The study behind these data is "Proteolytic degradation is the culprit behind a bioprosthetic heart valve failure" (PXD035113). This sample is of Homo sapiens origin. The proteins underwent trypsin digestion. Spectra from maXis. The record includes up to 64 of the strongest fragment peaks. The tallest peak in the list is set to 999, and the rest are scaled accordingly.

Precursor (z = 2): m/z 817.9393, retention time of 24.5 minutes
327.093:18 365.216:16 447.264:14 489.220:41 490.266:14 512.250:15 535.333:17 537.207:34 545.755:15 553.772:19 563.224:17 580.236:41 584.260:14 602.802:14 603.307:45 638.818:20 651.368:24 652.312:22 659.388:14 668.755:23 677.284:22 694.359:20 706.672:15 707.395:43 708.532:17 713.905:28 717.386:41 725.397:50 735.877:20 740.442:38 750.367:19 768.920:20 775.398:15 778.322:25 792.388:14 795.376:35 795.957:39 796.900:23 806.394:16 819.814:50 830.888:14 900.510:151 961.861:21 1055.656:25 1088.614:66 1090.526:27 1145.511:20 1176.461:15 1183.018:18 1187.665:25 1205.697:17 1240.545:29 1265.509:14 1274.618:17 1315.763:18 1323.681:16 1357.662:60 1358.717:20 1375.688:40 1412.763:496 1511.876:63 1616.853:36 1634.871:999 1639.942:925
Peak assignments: 1055.656 [y10]; 725.397 [y13(2+) +PHC(cam)]; 580.236 [b5]; 677.284 [b6 +P]; 778.322 [b7 +T]; 489.220 [b9(2+) +AQ]; 1090.526 [b10 +L]; 545.755 [b10(2+)]; 1274.618 [b12 +IA]; 1375.688 [b13 +T]; 1357.662 [b13-H2O]; 735.877 [b14-H2O(2+)]; 1634.871 [precursor]
Best match: (cam)-AGPHC(cam)PTAQLIATLK - 15%; or AGPH(cam)C(cam)PTAQLIATLK - 10%
The fragments leave the site open.